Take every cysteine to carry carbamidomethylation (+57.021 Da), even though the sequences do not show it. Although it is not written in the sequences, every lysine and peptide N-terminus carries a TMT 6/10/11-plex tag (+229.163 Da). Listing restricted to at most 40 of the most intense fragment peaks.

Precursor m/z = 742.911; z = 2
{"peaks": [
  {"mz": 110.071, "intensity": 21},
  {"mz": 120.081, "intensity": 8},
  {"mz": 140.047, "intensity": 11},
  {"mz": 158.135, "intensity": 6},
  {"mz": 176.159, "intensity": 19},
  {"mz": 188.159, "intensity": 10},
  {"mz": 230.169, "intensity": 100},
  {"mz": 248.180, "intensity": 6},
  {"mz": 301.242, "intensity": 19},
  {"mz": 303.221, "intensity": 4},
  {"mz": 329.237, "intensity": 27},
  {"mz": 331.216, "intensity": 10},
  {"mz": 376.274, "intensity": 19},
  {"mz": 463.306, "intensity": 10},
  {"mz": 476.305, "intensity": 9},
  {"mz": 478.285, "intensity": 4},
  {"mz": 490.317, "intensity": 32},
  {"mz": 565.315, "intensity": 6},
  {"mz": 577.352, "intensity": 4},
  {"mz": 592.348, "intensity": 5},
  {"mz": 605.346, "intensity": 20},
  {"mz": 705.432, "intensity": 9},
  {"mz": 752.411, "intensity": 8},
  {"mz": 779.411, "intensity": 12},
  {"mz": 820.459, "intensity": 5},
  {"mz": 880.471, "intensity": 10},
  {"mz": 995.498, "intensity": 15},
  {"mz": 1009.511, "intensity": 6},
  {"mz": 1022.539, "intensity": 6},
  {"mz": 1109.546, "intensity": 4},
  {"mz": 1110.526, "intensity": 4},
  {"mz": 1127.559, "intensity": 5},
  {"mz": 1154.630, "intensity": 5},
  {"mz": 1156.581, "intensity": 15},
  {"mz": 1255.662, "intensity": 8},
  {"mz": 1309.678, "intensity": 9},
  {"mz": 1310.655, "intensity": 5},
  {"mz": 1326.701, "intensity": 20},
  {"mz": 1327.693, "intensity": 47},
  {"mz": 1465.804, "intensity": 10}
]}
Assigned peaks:
376.27,y1 +K
490.32,y2 +N
752.41,y4 +FD
1009.51,y6 +EQ
1156.58,y7 +F
329.24,b1 +V
476.31,b2 +F
605.35,b3 +E
880.47,b5 +QF
995.50,b6 +D
1109.55,b7 +N
301.24,a1
577.35,a3
120.08,F immonium
230.17,tag ion
Matches:
1. VFEQFDNK, probability 99%
Theoretical neutral mass: 1483.8077 Da
Bonds covered: 7 of 7
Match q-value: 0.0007
From protein: Death domain-containing protein (NEMVEDRAFT_v1g237924, A7RFT1)
Protein positions: 444-451
Organism: Nematostella vectensis
Precursor neutral mass: 1483.807 Da

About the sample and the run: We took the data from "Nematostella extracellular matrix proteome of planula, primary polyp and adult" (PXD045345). The sample was sourced from Nematostella vectensis. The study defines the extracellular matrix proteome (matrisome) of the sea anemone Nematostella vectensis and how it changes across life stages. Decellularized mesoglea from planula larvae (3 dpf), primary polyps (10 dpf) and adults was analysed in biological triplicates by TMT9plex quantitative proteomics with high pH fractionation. Conditions of this sample: material: decellularized mesoglea (extracellular matrix). Proteins were digested with trypsin. Spectra from Q Exactive.